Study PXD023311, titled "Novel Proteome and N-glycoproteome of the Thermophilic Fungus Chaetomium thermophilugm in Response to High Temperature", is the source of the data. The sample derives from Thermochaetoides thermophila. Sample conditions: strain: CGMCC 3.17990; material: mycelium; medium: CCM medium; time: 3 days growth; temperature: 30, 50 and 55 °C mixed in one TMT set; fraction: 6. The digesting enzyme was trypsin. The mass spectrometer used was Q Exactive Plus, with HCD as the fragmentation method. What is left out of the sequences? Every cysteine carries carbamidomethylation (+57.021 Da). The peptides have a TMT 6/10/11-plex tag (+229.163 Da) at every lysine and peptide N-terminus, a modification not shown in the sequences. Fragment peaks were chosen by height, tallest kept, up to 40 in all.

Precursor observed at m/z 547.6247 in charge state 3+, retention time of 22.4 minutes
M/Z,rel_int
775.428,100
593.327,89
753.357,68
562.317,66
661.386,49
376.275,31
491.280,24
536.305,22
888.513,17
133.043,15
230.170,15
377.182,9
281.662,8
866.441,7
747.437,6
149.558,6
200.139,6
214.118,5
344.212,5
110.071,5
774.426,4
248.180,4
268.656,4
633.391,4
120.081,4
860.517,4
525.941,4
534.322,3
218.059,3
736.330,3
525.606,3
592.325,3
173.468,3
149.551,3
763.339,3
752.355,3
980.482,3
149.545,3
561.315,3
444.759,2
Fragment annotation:
  120.081 immonium F
  133.043 immonium C(cam)
  214.118 int. VN
  218.059 int. CG
  230.170 tag ion
  268.656 y2++
  344.212 b1
  376.275 y1
  377.182 y4++
  491.280 b2
  534.322 a3
  536.305 y2
  562.317 b3
  593.327 y3
  633.391 a4
  661.386 b4
  736.330 y4-NH3
  747.437 a5
  753.357 y4
  775.428 b5
  860.517 a6
  866.441 y5
  888.513 b6
  980.482 y6
Peptide call: NFAVNICGCK (confidence 0.99)
Chemical formula: C65[13C]8H119N17[15N]2O19S2; Monoisotopic mass: 1639.8580 Da; Error: -3.5 ppm; Backbone bonds with an ion: 9 of 9; From protein: GMP synthase [glutamine-hydrolyzing] (CTHT_0036600, G0S7K1); Residues: 193-202; Protein's organism: Chaetomium thermophilum; Measured neutral mass: 1639.852 Da